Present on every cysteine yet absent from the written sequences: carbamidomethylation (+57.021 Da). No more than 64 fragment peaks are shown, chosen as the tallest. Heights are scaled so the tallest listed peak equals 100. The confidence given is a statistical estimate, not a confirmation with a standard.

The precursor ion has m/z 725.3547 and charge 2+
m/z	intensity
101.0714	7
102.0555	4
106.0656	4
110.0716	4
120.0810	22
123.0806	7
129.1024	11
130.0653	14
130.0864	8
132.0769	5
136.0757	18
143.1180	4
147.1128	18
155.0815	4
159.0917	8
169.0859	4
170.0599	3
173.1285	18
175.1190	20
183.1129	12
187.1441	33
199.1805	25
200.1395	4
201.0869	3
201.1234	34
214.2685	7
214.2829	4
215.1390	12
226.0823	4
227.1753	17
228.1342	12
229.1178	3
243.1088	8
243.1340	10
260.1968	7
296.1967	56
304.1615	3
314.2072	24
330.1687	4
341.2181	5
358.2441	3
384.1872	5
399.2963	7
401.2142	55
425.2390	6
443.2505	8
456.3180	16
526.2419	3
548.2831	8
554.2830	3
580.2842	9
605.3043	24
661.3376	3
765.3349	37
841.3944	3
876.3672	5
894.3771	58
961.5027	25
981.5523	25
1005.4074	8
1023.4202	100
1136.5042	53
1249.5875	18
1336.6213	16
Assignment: ISLLEECGFPER, probability 99%
Modified residues: only the fixed ones; Calculated monoisotopic mass: 1448.6970 Da; Matched intensity: 68%; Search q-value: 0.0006; From protein: N-alpha-acetyltransferase 15, NatA auxiliary subunit-like isoform X1 (LOC104228252, A0A1U7WKB3); Measured neutral mass: 1448.695 Da; Order taken from the database: none
Identified fragments: 175.1190 (y1), 304.1615 (y2), 401.2142 (y3), 548.2831 (y4), 605.3043 (y5), 765.3349 (y6), 894.3771 (y7), 1023.4202 (y8), 1136.5042 (y9), 1249.5875 (y10), 1336.6213 (y11), 201.1234 (b2), 314.2072 (b3), 384.1872 (y3-17), 876.3672 (y7-18), 1005.4074 (y8-18), 183.1129 (b2-18), 296.1967 (b3-18), 173.1285 (a2), 199.1805 (internal LL-28), 215.1390 (internal LE-28), 227.1753 (internal LL), 243.1340 (internal LE), 443.2505 (internal SLLE), 102.0555 (E immonium), 120.0810 (F immonium)

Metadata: Sample: Nicotiana benthamiana. The sample: material: leaf; extract: streptavidin-enriched biotinylated proteins; treatment: biotin labelling; method: Q Exactive HF, top7; pooled peak list. The protease used was trypsin. Multiply charged fragments may be listed at their singly charged m/z, since the data were charge-deconvoluted.